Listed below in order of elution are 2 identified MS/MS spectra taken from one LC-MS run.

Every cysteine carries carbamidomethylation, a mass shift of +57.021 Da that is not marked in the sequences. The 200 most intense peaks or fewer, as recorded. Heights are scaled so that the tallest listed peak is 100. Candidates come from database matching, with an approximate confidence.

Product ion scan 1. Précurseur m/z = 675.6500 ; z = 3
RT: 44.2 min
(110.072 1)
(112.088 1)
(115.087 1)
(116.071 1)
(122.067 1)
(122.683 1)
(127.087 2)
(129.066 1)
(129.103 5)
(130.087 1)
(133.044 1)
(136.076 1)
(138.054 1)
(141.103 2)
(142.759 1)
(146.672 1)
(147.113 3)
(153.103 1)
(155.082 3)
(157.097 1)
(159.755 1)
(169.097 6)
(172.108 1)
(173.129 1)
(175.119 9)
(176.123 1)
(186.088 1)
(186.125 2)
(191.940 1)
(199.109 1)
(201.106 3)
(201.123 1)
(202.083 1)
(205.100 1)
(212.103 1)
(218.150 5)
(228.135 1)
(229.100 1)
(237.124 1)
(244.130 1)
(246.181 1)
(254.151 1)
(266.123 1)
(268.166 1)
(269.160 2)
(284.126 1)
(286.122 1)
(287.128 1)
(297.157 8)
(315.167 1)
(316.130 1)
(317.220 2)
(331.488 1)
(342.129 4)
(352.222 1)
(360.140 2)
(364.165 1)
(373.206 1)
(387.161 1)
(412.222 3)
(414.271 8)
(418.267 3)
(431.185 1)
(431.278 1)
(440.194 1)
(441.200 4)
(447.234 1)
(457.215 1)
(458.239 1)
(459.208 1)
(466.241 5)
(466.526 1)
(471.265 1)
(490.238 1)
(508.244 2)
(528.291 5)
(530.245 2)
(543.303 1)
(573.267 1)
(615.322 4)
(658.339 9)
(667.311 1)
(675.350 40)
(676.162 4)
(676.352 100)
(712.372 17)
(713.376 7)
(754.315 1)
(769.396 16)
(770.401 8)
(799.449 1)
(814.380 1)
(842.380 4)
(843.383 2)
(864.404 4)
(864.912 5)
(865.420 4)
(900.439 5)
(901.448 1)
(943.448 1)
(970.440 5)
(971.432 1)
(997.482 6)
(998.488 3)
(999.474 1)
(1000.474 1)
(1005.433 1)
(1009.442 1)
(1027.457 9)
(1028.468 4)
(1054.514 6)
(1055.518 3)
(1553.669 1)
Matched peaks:
y_1 +R: 175.119
y_5: 471.265
y_6 +G: 528.291
y_7 +S: 615.322
y_8 +P: 712.372
y_9 +G: 769.396
y_10 +M: 900.439
y_11 +P: 997.482
y_12 +G: 1054.514
b_2 +QG: 186.088
b_4 +DR: 457.215
b_9: 842.380
b_10 +Q: 970.440
b_11 +G: 1027.457
b_17: 1553.669
y_11-H2O++: 490.238
b_4-NH3: 440.194
b_8-NH3: 754.315
b_11-H2O: 1009.442
a_9: 814.380
internal-GPM: 286.122
internal-PAGA: 297.157
imm. R-NH3: 112.088
y_1 M+1: 176.123
y_8 M+1: 713.376
y_9 M+1: 770.401
b_9 M+1: 843.383
y_10 M+1: 901.448
y_11 M+1: 998.488
b_11 M+1: 1028.468
y_12 M+1: 1055.518
Assignment: QGDRGEAGAQGPMGPSGPAGAR via the M+1 peak, 0.90
Calculated mass: 2022.9290 Da
Share of listed intensity explained: 32%
Bond coverage: 12 of 21
Precursor neutral mass: 2023.928 Da (M+1 peak)

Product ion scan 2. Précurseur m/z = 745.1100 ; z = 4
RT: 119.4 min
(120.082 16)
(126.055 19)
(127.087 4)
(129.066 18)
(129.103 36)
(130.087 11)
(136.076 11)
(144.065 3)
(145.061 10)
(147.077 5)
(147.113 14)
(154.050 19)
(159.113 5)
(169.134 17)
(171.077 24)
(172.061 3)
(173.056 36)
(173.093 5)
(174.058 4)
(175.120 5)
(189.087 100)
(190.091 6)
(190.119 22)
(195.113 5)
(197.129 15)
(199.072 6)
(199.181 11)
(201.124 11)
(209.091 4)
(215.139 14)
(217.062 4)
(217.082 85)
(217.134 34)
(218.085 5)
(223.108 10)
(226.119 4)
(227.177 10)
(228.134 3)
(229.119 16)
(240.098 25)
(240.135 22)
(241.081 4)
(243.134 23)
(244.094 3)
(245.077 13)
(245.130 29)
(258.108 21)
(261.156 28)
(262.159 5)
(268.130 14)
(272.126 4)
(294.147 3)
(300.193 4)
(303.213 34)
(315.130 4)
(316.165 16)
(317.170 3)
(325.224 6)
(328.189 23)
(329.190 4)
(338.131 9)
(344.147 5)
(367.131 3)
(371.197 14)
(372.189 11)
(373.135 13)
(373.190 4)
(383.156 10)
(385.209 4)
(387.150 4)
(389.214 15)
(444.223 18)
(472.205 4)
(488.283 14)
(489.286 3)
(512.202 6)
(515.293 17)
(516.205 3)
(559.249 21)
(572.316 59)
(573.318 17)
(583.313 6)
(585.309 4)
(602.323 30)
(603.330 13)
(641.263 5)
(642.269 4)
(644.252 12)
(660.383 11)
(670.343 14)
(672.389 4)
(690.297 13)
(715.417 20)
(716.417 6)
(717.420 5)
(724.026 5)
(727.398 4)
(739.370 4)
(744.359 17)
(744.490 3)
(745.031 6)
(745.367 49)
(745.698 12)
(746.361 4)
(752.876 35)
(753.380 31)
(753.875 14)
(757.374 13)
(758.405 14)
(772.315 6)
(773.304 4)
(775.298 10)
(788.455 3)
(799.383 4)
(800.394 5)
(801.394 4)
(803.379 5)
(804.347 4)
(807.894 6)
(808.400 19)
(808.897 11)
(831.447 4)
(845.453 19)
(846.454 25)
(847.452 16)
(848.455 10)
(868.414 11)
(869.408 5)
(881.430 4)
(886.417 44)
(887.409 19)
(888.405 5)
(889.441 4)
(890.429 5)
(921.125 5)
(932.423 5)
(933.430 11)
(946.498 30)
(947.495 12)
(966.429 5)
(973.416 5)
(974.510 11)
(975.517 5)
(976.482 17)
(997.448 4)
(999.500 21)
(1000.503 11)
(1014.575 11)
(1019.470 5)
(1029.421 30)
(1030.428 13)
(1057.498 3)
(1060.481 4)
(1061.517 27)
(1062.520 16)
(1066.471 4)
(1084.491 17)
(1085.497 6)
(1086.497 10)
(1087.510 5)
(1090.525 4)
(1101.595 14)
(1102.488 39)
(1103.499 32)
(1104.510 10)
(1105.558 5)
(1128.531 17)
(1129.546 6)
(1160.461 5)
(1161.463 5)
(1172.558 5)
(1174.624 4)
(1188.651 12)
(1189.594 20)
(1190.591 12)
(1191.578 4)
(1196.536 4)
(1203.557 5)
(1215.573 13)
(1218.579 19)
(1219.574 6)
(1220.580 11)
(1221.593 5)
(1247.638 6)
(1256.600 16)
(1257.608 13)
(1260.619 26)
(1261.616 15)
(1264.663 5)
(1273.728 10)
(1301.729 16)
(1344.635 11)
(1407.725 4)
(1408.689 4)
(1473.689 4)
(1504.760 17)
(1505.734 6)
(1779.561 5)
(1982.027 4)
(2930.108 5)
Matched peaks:
y_1 +K: 147.113
y_2 +R: 303.213
y_4 +PD: 515.293
y_5 +G: 572.316
y_7 +SV: 758.405
y_8 +S: 845.453
y_9 +T: 946.498
y_9+++: 316.165
y_10 +D: 1061.517
y_11 +Q: 1189.594
y_12 +A: 1260.619
y_14 +PF: 1504.760
y_14++: 752.876
y_16++ +EQ: 881.430
y_22++: 1218.579
b_2 +SE: 217.082
b_6: 670.343
b_7 +E: 799.383
b_8 +S: 886.417
b_10 +SE: 1102.488
b_11 +L: 1215.573
b_12 +E: 1344.635
b_19++: 1066.471
y_1-H2O: 129.103
y_1-NH3: 130.087
y_7-NH3++: 371.197
y_11-NH3: 1172.558
y_15-H2O++: 807.894
y_15-NH3++: 808.400
b_2-H2O: 199.072
b_8-H2O: 868.414
b_10-H2O: 1084.491
b_19-H2O++: 1057.498
a_2: 189.087
internal-PV-CO: 169.134
internal-PV: 197.129
internal-EL-CO: 215.139
internal-PF-CO: 217.134
internal-QP: 226.119
internal-EQ-H2O: 240.098
internal-EL: 243.134
internal-QD: 244.094
internal-PF: 245.130
internal-EQ: 258.108
internal-AQD: 315.130
internal-PVK: 325.224
internal-QPF: 373.190
internal-QPFA: 444.223
internal-PFAQD: 559.249
internal-PVKEE: 583.313
imm. F: 120.082
a_2 M+1: 190.091
b_2 M+1: 218.085
y_5 M+1: 573.318
y_14++ M+1: 753.380
y_14++ M+2: 753.875
y_15-NH3++ M+1: 808.897
y_8 M+1: 846.454
y_8 M+2: 847.452
y_8 M+3: 848.455
y_9 M+1: 947.495
y_10 M+1: 1062.520
b_10-H2O M+1: 1085.497
b_10 M+1: 1103.499
b_10 M+2: 1104.510
y_11 M+1: 1190.591
y_12 M+1: 1261.616
Assignment: SEPVKEESSELEQPFAQDTSSVGPDRK via the M+1 peak, 0.90
Calculated mass: 2975.3996 Da
Share of listed intensity explained: 52%
Bond coverage: 19 of 26
Precursor neutral mass: 2976.411 Da (M+1 peak)

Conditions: Sampled organism(s): Homo sapiens. HEK293T cell lysate digested and fractionated offline into 12 fractions; each fraction analysed by LC-MS/MS on a Q Exactive in duplicate (A/B). Experimental condition: strain: HEK293T; material: cells; method: Q Exactive, data-dependent MS/MS. The peptides come from proteins digested with trypsin. Which fragmentation method? HCD.